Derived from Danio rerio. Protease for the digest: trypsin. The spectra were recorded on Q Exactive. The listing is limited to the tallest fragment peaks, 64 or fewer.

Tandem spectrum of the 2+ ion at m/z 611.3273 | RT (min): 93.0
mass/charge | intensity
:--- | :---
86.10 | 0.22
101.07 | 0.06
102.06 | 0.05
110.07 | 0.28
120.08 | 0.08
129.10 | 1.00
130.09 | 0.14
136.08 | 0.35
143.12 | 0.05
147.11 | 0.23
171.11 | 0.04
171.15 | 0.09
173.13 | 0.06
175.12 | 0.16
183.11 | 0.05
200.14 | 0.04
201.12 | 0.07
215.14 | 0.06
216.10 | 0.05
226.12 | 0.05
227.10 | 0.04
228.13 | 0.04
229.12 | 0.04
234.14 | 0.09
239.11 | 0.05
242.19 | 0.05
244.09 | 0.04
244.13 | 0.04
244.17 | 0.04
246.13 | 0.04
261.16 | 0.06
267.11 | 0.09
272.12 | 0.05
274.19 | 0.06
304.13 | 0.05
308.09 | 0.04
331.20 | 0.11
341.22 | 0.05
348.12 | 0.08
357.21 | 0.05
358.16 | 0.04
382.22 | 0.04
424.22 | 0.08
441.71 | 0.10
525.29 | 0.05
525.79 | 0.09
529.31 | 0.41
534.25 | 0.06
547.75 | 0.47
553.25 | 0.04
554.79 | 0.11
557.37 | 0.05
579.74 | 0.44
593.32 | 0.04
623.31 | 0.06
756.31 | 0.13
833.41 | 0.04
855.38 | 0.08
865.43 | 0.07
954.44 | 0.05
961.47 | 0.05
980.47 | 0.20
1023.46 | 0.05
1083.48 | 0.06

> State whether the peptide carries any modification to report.
The answer is no.

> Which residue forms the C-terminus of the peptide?
Lysine, written K.

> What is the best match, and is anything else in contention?
IKDLEAQYNK
P(correct): 0.99
Close rivals: n/a

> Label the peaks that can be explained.
86.10: imm(L/I), 101.07: imm(Q), 102.06: imm(E), 129.10: y1-H2O, 130.09: y1-NH3, 136.08: imm(Y), 147.11: y1, 242.19: b2, 244.13: y2-NH3, 261.16: y2, 357.21: b3, 358.16: int. DLE, 424.22: y3, 554.79: y9++, 623.31: y5, 865.43: y7, 980.47: y8

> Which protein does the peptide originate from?
Lamin-B2 (lmnb2, B3DFN3), residues 129 to 138.

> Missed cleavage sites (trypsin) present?
1, on the C-terminal side of K2.

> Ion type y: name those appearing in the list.
y1, y2, y3, y5, y7, y8 and y9.

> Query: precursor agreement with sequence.
Referenced to the computed m/z of 611.3273, the error is 0.0 ppm.